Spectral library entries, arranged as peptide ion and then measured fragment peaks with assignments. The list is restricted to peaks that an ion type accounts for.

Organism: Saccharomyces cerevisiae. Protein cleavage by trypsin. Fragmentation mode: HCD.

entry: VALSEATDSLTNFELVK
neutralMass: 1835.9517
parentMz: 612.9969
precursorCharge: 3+
masses: [120.082, 129.103, 130.087, 143.119, 147.114, 171.114, 173.130, 187.146, 197.131, 201.126, 215.141, 216.100, 217.084, 246.184, 262.121, 284.200, 288.122, 342.206, 359.269, 401.208, 482.268, 488.314, 571.315, 635.382, 749.426, 787.393, 850.474, 856.414, 874.423, 963.559, 1050.594, 1165.620]
heights: [418, 341, 159, 346, 351, 515, 165, 91, 107, 244, 148, 107, 232, 179, 78, 113, 193, 87, 187, 79, 92, 172, 116, 262, 474, 143, 1000, 223, 96, 133, 154, 112]
annotation: ["F immonium", "y1-H2O", "y1-NH3", "a2", "y1", "b2", "int. LS-CO", "int. LT-CO", "int. LT-H2O", "int. LS", "int. LT", "int. TN", "int. SE", "y2", "int. NF", "b3", "int. SEA", "int. ELV", "y3", "int. ALSE", "b5-H2O", "y4", "b6", "y5", "y6", "b8", "y7", "b9-H2O", "b9", "y8", "y9", "y10"]
Confidence: 99%

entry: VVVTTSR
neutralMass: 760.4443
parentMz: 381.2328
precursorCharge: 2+
masses: [72.081, 74.061, 112.088, 158.094, 161.094, 171.151, 173.130, 175.121, 183.115, 185.094, 189.089, 199.146, 201.126, 203.105, 245.127, 262.154, 346.176, 363.203, 446.241, 447.225, 464.252, 545.311, 546.297, 563.321, 662.391]
heights: [1000, 30, 22, 50, 12, 695, 37, 140, 19, 11, 24, 228, 53, 13, 75, 28, 64, 78, 19, 30, 314, 58, 23, 753, 106]
annotation: ["V immonium", "T immonium", "R-NH3 immonium", "y1-NH3", "int. TS-CO", "a2", "int. VT-CO", "y1", "int. VT-H2O", "int. TT-H2O", "int. TS", "b2", "int. VT", "int. TT", "y2-NH3", "y2", "y3-NH3", "y3", "y4-H2O", "y4-NH3", "y4", "y5-H2O", "y5-NH3", "y5", "y6"]
Confidence: 99%

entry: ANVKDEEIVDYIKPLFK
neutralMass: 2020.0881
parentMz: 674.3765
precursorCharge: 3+
masses: [120.081, 129.103, 130.087, 136.077, 147.114, 169.062, 183.151, 185.166, 186.089, 211.146, 213.162, 215.104, 294.184, 374.123, 454.788, 486.312, 487.207, 504.323, 512.302, 561.837, 632.419, 745.504, 786.370, 804.938, 860.476, 868.985, 899.454, 908.569, 1023.594, 1113.552, 1122.662]
heights: [246, 757, 200, 458, 346, 128, 248, 172, 521, 315, 235, 119, 266, 154, 257, 273, 118, 1000, 205, 154, 571, 397, 938, 132, 119, 292, 630, 404, 770, 293, 279]
annotation: ["F immonium", "y1-H2O", "y1-NH3", "Y immonium", "y1", "b2-NH3", "int. PL-CO", "int. IV-CO", "b2", "int. PL", "int. IV", "int. VD", "y2", "int. DEE", "y7²⁺", "y4-H2O", "int. DEEI", "y4", "y8²⁺", "y9²⁺", "y5", "y6", "b7", "y13²⁺", "y14-NH3²⁺", "y14²⁺", "b8", "y7", "y8", "b10", "y9"]
Confidence: 99%